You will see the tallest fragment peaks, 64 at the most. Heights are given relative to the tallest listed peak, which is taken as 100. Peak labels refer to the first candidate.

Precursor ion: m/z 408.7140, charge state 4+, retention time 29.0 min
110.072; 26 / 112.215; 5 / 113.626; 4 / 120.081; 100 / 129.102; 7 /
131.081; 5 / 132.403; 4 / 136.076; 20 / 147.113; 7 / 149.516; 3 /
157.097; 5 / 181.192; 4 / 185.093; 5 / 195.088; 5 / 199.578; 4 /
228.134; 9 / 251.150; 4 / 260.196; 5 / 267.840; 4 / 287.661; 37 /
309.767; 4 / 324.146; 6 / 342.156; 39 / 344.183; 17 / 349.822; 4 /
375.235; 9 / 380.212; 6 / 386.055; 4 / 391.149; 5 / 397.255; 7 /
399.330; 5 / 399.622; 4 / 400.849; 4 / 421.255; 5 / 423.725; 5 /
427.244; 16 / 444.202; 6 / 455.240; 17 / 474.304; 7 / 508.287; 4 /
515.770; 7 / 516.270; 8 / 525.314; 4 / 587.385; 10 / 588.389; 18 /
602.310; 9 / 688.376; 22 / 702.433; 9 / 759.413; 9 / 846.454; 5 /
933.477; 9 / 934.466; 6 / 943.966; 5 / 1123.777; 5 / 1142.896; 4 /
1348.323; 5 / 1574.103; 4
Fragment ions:
y1 +K	147.113
y2 +I	260.196
y3 +H	397.255
y4 +Q	525.314
y5 +Y	688.376
y6 +A	759.413
y6++	380.212
y7 +S	846.454
y7++	423.725
y8 +S	933.477
y9++ +P	515.770
y9+++	344.183
b3 +FGH	342.156
b4 +I	455.240
b5 +F	602.310
y1-H2O	129.102
y4-NH3	508.287
b3-H2O	324.146
a4	427.244
internal PS-CO	157.097
internal PS	185.093
internal GH	195.088
internal HI	251.150
imm. H	110.072
imm. F	120.081
imm. Y	136.076
y9++ isotope	516.270
Putative peptide: FGHIFPSSAYQHIK
Posterior probability: 99%
Alternatives: nothing close
Modified residues: none
Formula: C78H110N20O19
Mass error: +0.8 ppm
Matched intensity: 65%
Backbone bonds with an ion: 11 of 13
Organism: Homo sapiens
Precursor neutral mass: 1630.827 Da
Order not fixed by the main ion series: F1-H3

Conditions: The sample is from Homo sapiens. Sample conditions: strain: U2OS; material: cells; method: Q Exactive HF; fraction: F6. Digestion enzyme: trypsin. Note that fragmentation was by HCD.